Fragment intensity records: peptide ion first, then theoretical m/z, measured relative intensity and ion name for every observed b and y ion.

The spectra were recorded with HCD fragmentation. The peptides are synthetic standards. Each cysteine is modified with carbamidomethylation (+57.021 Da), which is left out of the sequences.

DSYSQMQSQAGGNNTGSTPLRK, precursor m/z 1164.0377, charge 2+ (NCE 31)
• 203.066=5 b2
• 303.214=12 y2
• 366.130=22 b3
• 453.162=24 b4
• 513.351=73 y4
• 581.220=28 b5
• 614.398=21 y5
• 701.430=9 y6
• 712.261=33 b6
• 744.382=8 y15 2+
• 758.452=31 y7
• 808.411=10 y16 2+
• 840.319=10 b7
• 859.500=17 y8
• 873.931=16 y17 2+
• 927.351=10 b8
• 937.961=8 y18 2+
• 973.543=19 y9
• 981.477=20 y19 2+
• 1063.008=7 y20 2+
• 1087.585=11 y10
• 1106.524=15 y21 2+
• 1144.607=30 y11
• 1201.628=100 y12
• 1272.666=74 y13
• 1400.724=36 y14
• 1487.756=64 y15
• 1615.815=33 y16
• 1746.855=19 y17

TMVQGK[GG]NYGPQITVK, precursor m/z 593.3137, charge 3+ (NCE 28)
• 147.113=21 y1
• 233.095=96 b2
• 246.181=9 y2
• 332.164=18 b3
• 343.216=21 y6 2+
• 347.229=30 y3
• 371.727=5 y7 2+
• 460.222=7 b4
• 460.313=11 y4
• 547.258=4 b9 2+
• 631.349=12 y10 2+
• 659.859=46 y11 2+
• 685.424=66 y6
• 723.889=25 y12 2+
• 742.446=87 y7
• 759.382=11 b6
• 773.423=100 y13 2+
• 838.943=6 y14 2+
• 873.425=6 b7
• 905.509=32 y8
• 1019.552=35 y9
• 1318.711=9 y11

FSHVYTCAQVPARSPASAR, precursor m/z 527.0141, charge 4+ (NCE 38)
• 175.119=12 y1
• 251.143=2 y5 2+
• 304.839=7 y9 3+
• 372.167=9 b3
• 408.228=6 y8 2+
• 456.754=100 y9 2+
• 471.235=8 b4
• 501.278=5 y5
• 506.288=21 y10 2+
• 570.318=19 y11 2+
• 588.310=9 y6
• 605.836=14 y12 2+
• 634.298=6 b5
• 685.852=5 y13 2+
• 735.346=3 b6
• 736.375=2 y14 2+
• 912.501=2 y9
• 966.414=3 b8
• 1094.472=3 b9

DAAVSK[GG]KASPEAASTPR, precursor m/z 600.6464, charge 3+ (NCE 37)
• 175.119=4 y1
• 187.071=100 b2
• 258.108=66 b3
• 272.172=12 y2
• 357.177=6 b4
• 373.219=7 y3
• 414.714=18 y8 2+
• 460.251=26 y4
• 531.289=38 y5
• 557.796=13 y11 2+
• 602.326=64 y6
• 678.865=11 y12 2+
• 686.347=1 b6
• 714.360=3 b14 2+
• 722.381=30 y13 2+
• 731.368=34 y7
• 771.915=9 y14 2+
• 807.434=6 y15 2+
• 814.442=2 b7
• 828.421=81 y8
• 915.453=45 y9
• 972.511=5 b9
• 986.490=66 y10
• 1114.585=29 y11

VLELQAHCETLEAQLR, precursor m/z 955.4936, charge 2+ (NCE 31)
• 175.119=14 y1
• 213.160=40 b2
• 288.203=4 y2
• 342.202=62 b3
• 455.286=14 b4
• 487.299=37 y4
• 583.345=6 b5
• 616.341=18 y5
• 628.806=42 y10 2+
• 654.382=14 b6
• 664.325=14 y11 2+
• 728.354=16 y12 2+
• 729.425=15 y6
• 784.896=56 y13 2+
• 791.441=17 b7
• 830.473=27 y7
• 849.417=42 y14 2+
• 905.959=19 y15 2+
• 959.516=41 y8
• 1080.514=6 b9
• 1119.546=100 y9
• 1181.562=4 b10
• 1256.605=97 y10
• 1327.642=79 y11
• 1423.689=5 b12
• 1455.701=33 y12

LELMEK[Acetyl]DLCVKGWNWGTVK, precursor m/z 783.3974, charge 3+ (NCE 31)
• 147.113=9 y1
• 243.134=100 b2
• 246.181=9 y2
• 347.229=2 y3
• 356.218=22 b3
• 404.250=15 y4
• 538.288=3 y9 2+
• 590.330=8 y5
• 667.837=7 y11 2+
• 704.373=12 y6
• 724.379=19 y12 2+
• 781.893=21 y13 2+
• 866.946=44 y14 2+
• 890.452=9 y7
• 931.467=48 y15 2+
• 947.473=43 y8
• 996.987=53 y16 2+
• 1053.529=46 y17 2+
• 1075.568=24 y9
• 1118.050=10 y18 2+
• 1174.637=14 y10
• 1334.667=17 y11
• 1447.751=6 y12
• 1562.778=6 y13

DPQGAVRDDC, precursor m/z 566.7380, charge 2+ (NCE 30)
• 179.048=12 y1
• 213.087=20 b2
• 294.075=3 y2
• 341.146=13 b3
• 398.167=7 b4
• 409.102=2 y3
• 420.204=3 b8 2+
• 460.698=5 y8 2+
• 469.204=9 b5
• 477.717=2 b9 2+
• 509.225=40 y9 2+
• 565.203=19 y4
• 568.273=2 b6
• 664.272=21 y5
• 724.374=2 b7
• 735.309=17 y6
• 792.331=100 y7
• 839.401=3 b8
• 920.389=24 y8
• 954.428=3 b9

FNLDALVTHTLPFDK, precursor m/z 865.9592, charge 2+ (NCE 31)
• 147.113=12 y1
• 262.119=81 b2
• 375.203=11 b3
• 409.208=11 y3
• 429.229=2 y7 2+
• 479.753=2 y8 2+
• 490.230=12 b4
• 506.261=100 y4
• 529.287=2 y9 2+
• 561.267=12 b5
• 585.830=4 y10 2+
• 619.345=16 y5
• 621.348=8 y11 2+
• 674.351=10 b6
• 678.862=6 y12 2+
• 720.393=19 y6
• 735.393=9 b13 2+
• 773.419=3 b7
• 792.425=3 y14 2+
• 857.452=27 y7
• 958.499=45 y8
• 1011.526=4 b9
• 1057.568=33 y9
• 1112.573=9 b10
• 1170.652=20 y10
• 1225.658=9 b11
• 1241.689=19 y11
• 1356.716=23 y12
• 1469.800=10 y13
• 1584.806=3 b14

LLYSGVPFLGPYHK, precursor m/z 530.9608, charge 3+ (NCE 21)
• 227.175=37 b2
• 357.700=1 y6 2+
• 390.239=3 b3
• 477.271=1 b4
• 479.761=21 y8 2+
• 529.295=1 y9 2+
• 544.288=2 y4
• 557.806=7 y10 2+
• 601.309=26 y5
• 633.361=2 b6
• 682.854=100 y12 2+
• 714.393=3 y6
• 739.396=9 y13 2+
• 877.482=1 b8
• 958.515=21 y8

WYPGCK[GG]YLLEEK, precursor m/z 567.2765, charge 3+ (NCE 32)
• 147.113=11 y1
• 276.155=15 y2
• 350.150=8 b2
• 405.198=8 y3
• 518.282=17 y4
• 631.366=18 y5
• 648.316=19 b9 2+
• 675.840=100 y10 2+
• 757.371=5 y11 2+
• 794.429=14 y6

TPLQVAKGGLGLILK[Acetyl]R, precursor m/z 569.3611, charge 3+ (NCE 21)
• 175.119=5 y1
• 199.108=21 b2
• 286.200=18 y4 2+
• 312.192=21 b3
• 342.742=4 y5 2+
• 345.224=18 y2
• 371.253=12 y6 2+
• 398.240=3 b8 2+
• 440.250=19 b4
• 458.309=71 y3
• 483.293=36 b10 2+
• 484.816=4 y9 2+
• 511.803=15 b11 2+
• 539.319=23 b5
• 548.864=11 y10 2+
• 568.345=100 b12 2+
• 571.393=90 y4
• 584.382=41 y11 2+
• 610.356=13 b6
• 624.887=58 b13 2+
• 633.916=71 y12 2+
• 681.429=16 b14 2+
• 684.477=15 y5
• 697.946=77 y13 2+
• 741.498=48 y6
• 754.488=80 y14 2+
• 766.482=10 b15 2+
• 803.014=4 y15 2+
• 965.578=15 b10
• 968.625=4 y9
• 1022.599=4 b11
• 1135.683=4 b12

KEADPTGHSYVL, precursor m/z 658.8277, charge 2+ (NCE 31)
• 132.102=4 y1
• 231.170=18 y2
• 258.145=7 b2
• 329.182=6 b3
• 350.169=4 b7 2+
• 418.698=35 b8 2+
• 444.209=56 b4
• 462.215=100 b9 2+
• 530.259=18 y10 2+
• 543.746=61 b10 2+
• 593.280=51 b11 2+
• 618.325=4 y5
• 642.309=4 b6
• 675.346=5 y6
• 699.331=14 b7
• 836.390=19 b8
• 873.446=36 y8
• 923.422=18 b9
• 988.473=6 y9
• 1059.510=13 y10
• 1086.485=15 b10
• 1185.553=3 b11
• 1188.553=9 y11

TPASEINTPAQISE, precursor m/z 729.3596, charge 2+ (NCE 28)
• 148.060=25 y1
• 199.108=3 b2
• 235.092=100 y2
• 270.145=7 b3
• 348.177=22 y3
• 357.177=4 b4
• 476.235=6 y4
• 486.219=11 b5
• 547.272=16 y5
• 599.304=17 b6
• 644.325=24 y6
• 713.346=21 b7
• 745.373=5 y7
• 814.394=66 b8
• 859.416=2 y8
• 911.447=1 b9
• 982.484=21 b10
• 1110.543=53 b11
• 1188.574=2 y11
• 1223.627=12 b12

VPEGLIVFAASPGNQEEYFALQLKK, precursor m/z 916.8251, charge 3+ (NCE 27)
• 147.113=13 y1
• 197.128=14 b2
• 275.208=16 y2
• 326.171=13 b3
• 383.193=10 b4
• 388.292=14 y3
• 496.277=35 b5
• 505.805=3 y8 2+
• 516.350=19 y4
• 570.327=3 y9 2+
• 609.361=60 b6
• 629.434=14 y5
• 698.877=3 y11 2+
• 700.472=19 y6
• 708.429=36 b7
• 755.899=5 y12 2+
• 832.936=100 y14 2+
• 847.540=24 y7
• 855.497=17 b8
• 876.452=30 y15 2+
• 911.970=8 y16 2+
• 926.535=21 b9
• 947.489=16 y17 2+
• 997.572=21 b10
• 1010.603=22 y8
• 1021.023=19 y18 2+
• 1070.557=19 y19 2+
• 1084.604=11 b11
• 1127.099=8 y20 2+
• 1139.646=25 y9
• 1212.152=5 y22 2+
• 1268.688=19 y10
• 1396.747=6 y11
• 1510.790=2 y12
• 1567.812=5 y13
• 1664.864=19 y14
• 1751.896=3 y15